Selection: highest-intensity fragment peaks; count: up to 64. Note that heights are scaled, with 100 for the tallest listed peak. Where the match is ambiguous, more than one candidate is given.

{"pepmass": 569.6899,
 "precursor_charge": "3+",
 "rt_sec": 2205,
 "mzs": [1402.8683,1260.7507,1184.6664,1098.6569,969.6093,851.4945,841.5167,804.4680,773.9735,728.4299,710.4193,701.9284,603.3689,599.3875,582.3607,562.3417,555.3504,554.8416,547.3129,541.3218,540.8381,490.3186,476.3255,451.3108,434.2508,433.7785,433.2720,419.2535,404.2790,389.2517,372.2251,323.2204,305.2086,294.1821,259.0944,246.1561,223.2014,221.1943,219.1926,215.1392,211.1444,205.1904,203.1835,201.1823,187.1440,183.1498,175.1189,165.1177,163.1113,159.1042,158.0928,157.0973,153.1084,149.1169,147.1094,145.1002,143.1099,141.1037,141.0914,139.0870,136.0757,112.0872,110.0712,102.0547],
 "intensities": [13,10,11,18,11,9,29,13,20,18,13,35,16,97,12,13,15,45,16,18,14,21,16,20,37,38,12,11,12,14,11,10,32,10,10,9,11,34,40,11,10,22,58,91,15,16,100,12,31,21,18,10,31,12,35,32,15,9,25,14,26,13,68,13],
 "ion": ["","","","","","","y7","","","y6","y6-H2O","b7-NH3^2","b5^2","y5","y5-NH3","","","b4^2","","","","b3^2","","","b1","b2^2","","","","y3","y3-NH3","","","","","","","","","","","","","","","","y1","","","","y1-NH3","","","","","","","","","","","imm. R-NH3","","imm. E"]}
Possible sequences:
1. (+304.21)-EK(+304.21)LEPITLR	99%
Modifications: an iTRAQ 8-plex tag on the N-terminus and an iTRAQ 8-plex tag on K2; Calculated mass: 1706.0552 Da; Error: -4.3 ppm; Backbone bonds with an ion: 7 of 8; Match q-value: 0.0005; Precursor neutral mass: 1706.048 Da

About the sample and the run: Sample from Capra hircus. The sample: strain: Anhui white goat; material: ovary; itraq mix: prepubertal and pubertal ovaries. Enzymatic digestion was performed using trypsin. The instrument was Q Exactive HF.